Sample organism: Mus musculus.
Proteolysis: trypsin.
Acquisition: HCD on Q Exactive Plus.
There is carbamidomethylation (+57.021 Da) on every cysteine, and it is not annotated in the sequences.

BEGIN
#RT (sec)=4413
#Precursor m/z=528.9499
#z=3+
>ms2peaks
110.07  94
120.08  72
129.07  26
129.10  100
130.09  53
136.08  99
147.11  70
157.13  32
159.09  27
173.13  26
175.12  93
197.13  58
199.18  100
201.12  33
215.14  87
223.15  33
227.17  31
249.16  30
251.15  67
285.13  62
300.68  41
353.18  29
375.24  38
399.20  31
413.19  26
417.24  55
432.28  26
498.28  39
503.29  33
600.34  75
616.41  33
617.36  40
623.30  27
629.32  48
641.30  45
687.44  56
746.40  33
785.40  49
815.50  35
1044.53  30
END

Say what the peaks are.
110.07 [H immonium], 175.12 [y1], 199.18 [a2], 227.17 [b2], 417.24 [y3], 617.36 [y5], 623.30 [y10²⁺], 746.40 [y6], 1044.53 [y9-CH4SO]

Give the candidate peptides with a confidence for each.
IILHNTM(ox)ESLLER (confident, 99%)
Apparently also in the isolation window: EIQAALTLAK, 2+, precursor 529.32. Ions: 147.11 [y1], 432.28 [y4], 616.41 [y6], 687.44 [y7], 815.50 [y8]